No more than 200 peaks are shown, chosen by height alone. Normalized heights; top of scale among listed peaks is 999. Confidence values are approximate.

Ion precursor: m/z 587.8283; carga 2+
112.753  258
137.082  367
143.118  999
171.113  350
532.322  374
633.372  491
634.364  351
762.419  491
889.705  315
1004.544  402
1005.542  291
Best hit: GIELETPFIR
Assignment confidence: 90%
Other candidates: none in contention
Modifications: none
Theoretical neutral mass: 1173.6394 Da
Intensity explained: 72%
Bond coverage: 4 of 9
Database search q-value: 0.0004
From protein: Aspartate--tRNA ligase (aspS, A0A4P9CEJ2)
Protein positions: 268-277
Taxon: Eubacterium maltosivorans
Neutral mass: 1173.642 Da
Order taken from the database: G1-I2, E3-L4, P7-R10
Fragment annotation: 143.12 -> a2 | 171.11 -> b2 | 532.32 -> y4 | 633.37 -> y5 | 762.42 -> y6 | 1004.54 -> y8 | 1005.54 -> y8 13C

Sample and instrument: Sample origin: Eubacterium maltosivorans. Sample conditions: material: cells; medium: basal medium with 2.5 g/L peptone and 2.5 g/L yeast extract; time: late exponential phase. For digestion, trypsin was used. The instrument was Orbitrap Exploris 480, and the fragmentation method was HCD.